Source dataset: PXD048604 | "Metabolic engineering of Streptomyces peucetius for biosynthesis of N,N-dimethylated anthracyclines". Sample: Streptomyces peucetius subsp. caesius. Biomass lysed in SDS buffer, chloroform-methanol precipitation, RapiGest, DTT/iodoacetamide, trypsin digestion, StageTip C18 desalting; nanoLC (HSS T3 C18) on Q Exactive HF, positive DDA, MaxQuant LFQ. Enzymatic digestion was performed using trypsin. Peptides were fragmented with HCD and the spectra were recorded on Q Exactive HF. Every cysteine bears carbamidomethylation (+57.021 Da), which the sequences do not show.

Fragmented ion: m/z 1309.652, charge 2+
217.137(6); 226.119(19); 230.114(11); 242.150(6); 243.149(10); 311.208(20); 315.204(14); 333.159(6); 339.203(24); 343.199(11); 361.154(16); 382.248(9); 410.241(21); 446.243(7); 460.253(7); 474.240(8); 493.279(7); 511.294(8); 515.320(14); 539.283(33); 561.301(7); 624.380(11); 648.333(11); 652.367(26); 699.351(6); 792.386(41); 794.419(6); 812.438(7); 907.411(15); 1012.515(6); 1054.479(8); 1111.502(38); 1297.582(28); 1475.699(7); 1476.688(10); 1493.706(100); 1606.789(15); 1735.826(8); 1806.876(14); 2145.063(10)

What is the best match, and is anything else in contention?
1) IMTGAPAGLAELPVWGFDGSSTNQAK (0.99)

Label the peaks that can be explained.
ion	m/z
a2	217.137
GAP internal	226.119
TGA internal	230.114
AGL internal	242.150
PAGL internal	339.203
MTGA internal	361.154
PAGLA internal	410.241
a5	446.243
y4	460.253
b5	474.240
PAGLAE internal	539.283
y5	561.301
y6	648.333
b8	699.351
y8	792.386
b9-H2O	794.419
b9	812.438
y9	907.411
b11	1012.515
y10	1054.479
y11	1111.502
y12	1297.582
y14-H2O	1475.699
y14-NH3	1476.688
y14	1493.706
y15	1606.789
y16	1735.826
y17	1806.876
y21	2145.063